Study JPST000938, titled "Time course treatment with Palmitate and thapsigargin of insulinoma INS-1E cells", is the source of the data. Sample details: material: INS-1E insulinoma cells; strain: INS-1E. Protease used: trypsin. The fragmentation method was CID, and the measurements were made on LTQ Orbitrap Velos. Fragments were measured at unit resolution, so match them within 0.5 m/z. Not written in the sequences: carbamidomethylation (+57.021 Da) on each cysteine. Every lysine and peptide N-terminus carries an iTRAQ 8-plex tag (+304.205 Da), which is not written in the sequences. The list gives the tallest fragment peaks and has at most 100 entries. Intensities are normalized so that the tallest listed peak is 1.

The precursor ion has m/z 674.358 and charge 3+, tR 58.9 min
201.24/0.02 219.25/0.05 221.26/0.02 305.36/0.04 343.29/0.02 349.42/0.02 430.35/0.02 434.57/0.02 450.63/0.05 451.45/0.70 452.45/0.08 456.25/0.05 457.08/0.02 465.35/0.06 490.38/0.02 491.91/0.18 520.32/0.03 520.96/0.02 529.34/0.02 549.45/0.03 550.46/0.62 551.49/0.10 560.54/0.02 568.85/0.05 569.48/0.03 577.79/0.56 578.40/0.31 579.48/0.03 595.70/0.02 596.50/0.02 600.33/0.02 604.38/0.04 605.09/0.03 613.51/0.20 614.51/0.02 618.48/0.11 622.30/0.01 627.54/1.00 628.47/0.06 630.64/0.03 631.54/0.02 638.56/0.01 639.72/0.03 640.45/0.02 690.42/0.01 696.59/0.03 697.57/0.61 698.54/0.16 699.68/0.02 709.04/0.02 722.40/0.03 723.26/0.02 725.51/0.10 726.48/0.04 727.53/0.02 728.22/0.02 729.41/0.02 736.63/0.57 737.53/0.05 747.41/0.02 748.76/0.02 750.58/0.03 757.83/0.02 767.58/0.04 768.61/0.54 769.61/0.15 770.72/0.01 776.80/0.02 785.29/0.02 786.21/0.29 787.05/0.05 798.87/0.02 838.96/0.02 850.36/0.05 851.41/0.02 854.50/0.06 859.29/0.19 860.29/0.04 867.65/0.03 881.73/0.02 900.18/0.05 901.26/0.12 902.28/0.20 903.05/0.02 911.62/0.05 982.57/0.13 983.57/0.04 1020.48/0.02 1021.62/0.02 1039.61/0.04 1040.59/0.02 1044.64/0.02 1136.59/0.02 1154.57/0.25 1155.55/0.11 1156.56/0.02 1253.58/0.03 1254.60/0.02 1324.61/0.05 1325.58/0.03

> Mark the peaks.
627.54 (b(9)(2+)); 451.45 (y(1)); 550.46 (y(2)); 697.57 (y(3)); 736.63 (b(11)(2+)); 577.79 (b(8)(2+)); 768.61 (y(4)); 578.40 (b(2)); 786.21 (b(12)(2+)); 1154.57 (b(8)); 491.91 (y(6)(2+) or b(6)(2+)); 698.54 (y(3) M+1); 769.61 (y(4) M+1); 982.57 (b(6)); 618.48 (b(9)-18(2+)); 1155.55 (b(8) M+1); 551.49 (y(2) M+1); 725.51 (b(3)); 452.45 (y(1) M+1); 465.35 (b(1)); 854.50 (b(4)); 568.85 (b(8)-18(2+)); 911.62 (b(5)); 726.48 (b(3) M+1); 983.57 (b(6) M+1); 1253.58 (b(9)); 867.65 (y(5)); 722.40 (y(11)(2+)); 750.58 (y(4)-18); 579.48 (b(2) M+1); 1254.60 (b(9) M+1); 1136.59 (b(8)-18); 349.42 (y(3)(2+))

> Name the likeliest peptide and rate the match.
1) CLM[Oxidation]EGAGDVAFVK, 99%

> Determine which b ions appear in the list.
b1, b2, b3, b4, b5, b6, b8, b9, b11 and b12.